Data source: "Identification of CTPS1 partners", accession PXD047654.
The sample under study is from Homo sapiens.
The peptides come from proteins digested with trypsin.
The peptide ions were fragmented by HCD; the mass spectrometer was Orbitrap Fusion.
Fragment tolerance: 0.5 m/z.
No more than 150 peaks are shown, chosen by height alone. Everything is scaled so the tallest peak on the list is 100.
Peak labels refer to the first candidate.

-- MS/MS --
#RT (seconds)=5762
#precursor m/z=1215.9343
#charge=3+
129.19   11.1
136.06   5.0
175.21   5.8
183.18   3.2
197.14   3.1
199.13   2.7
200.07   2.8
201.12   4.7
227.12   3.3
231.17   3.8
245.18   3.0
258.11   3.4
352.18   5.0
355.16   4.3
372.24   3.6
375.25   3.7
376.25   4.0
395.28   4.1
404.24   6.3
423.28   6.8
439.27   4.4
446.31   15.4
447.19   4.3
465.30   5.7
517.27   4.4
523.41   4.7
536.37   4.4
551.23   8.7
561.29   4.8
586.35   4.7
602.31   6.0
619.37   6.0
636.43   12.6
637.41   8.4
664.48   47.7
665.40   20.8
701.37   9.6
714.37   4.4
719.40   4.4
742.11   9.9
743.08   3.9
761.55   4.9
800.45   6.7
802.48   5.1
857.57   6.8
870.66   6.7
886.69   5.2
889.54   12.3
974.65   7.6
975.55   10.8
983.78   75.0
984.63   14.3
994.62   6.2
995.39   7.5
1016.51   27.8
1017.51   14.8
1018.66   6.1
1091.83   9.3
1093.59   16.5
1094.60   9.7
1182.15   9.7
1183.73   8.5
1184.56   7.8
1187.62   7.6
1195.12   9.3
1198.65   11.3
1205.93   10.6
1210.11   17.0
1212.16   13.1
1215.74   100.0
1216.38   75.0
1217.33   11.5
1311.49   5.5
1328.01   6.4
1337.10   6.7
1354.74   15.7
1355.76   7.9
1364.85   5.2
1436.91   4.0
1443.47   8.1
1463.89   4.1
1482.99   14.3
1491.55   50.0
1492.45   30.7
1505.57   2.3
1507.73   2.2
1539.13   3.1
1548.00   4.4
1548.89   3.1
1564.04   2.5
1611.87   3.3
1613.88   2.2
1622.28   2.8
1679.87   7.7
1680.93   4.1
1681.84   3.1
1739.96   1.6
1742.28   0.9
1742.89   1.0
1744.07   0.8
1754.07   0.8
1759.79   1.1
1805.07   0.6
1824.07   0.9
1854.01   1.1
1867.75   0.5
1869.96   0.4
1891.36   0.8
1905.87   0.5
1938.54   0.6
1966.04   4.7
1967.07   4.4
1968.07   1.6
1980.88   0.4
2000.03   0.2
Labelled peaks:
- 175.21: y1
- 375.25: y3
- 446.31: y4
- 561.29: y5
- 802.48: y7
- 889.54: y8
- 1093.59: y10
- 1354.74: y12
- 742.11: y13^2
- 1611.87: y14
- 1739.96: y15
- 1966.04: y17
- 983.78: y17^2
- 1091.83: y19^2
- 1337.10: y23^2
- 1491.55: y26^2
- 994.62: y26^3
- 1548.00: y27^2
- 200.07: b2
- 129.19: b3^2
- 404.24: b4
- 551.23: b5
- 664.48: b6
- 761.55: b7
- 1364.85: b12
- 1463.89: b13
- 1679.87: b15
- 245.18: y2-17
- 974.65: y17-18^2
- 183.18: b2-17
- 376.25: a4
- 523.41: a5
- 636.43: a6
- 1482.99: y13 or y26-17^2
- 136.06: Imm-Y
- 447.19: y4 M+1
- 665.40: b6 M+1
- 1094.60: y10 M+1
- 1355.76: y12 M+1
- 1680.93: b15 M+1
- 1967.07: y17 M+1
Peptide: KAGFFLPPDEYVVTDPEQEKNFGFSLQDALSR isolated at M+1
Certainty: highly likely, 85%
Formula: C167H246N40O52 | Monoisotopic mass: 3643.7835 Da | Share of listed intensity explained: 44% | Protein's organism: Homo sapiens | Observed mass: 3644.781 Da (M+1 peak)